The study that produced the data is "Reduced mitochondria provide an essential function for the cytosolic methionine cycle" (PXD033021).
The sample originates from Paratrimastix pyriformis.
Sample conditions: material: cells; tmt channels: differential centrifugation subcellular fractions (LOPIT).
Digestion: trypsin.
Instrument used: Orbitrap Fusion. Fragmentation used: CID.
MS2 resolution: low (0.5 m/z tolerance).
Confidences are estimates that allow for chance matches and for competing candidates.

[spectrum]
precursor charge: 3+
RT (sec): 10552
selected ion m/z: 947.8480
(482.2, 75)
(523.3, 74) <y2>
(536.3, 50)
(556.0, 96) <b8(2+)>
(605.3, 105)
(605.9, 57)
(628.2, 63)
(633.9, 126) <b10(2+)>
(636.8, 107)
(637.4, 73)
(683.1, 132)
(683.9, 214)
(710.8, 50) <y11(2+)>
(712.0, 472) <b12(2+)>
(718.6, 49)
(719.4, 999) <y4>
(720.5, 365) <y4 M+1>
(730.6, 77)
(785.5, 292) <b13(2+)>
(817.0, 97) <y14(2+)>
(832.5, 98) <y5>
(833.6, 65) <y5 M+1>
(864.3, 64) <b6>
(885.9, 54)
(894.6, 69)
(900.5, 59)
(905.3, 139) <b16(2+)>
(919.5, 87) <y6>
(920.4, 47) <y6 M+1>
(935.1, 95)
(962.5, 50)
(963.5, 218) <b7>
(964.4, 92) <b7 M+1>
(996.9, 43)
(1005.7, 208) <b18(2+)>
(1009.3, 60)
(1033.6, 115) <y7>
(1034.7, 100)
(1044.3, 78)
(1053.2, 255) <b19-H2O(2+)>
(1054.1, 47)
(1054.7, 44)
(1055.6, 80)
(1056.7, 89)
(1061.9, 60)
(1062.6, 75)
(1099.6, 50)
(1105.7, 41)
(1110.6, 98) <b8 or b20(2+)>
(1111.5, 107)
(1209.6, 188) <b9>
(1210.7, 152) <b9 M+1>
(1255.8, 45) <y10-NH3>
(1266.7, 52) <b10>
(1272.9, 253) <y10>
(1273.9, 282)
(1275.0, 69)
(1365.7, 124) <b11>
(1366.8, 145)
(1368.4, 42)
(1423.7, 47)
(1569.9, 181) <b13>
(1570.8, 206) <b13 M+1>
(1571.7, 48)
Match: (+229.16)-DQ(+0.98)GFDAVFVGVGFPAANSIPVFK(+229.16)
Confidence: strong, 90%
Other possibilities: none
Elemental formula: C129[13C]8H203N27[15N]2O36; Monoisotopic mass: 2840.5155 Da; Mass error: +2.4 ppm; Explained intensity: 65%; Source protein: dihydropyrimidine dehydrogenase (NADP(+)) (PAPYR_2780, A0ABQ8UP25); Protein positions: 267-289; Measured neutral mass: 2840.522 Da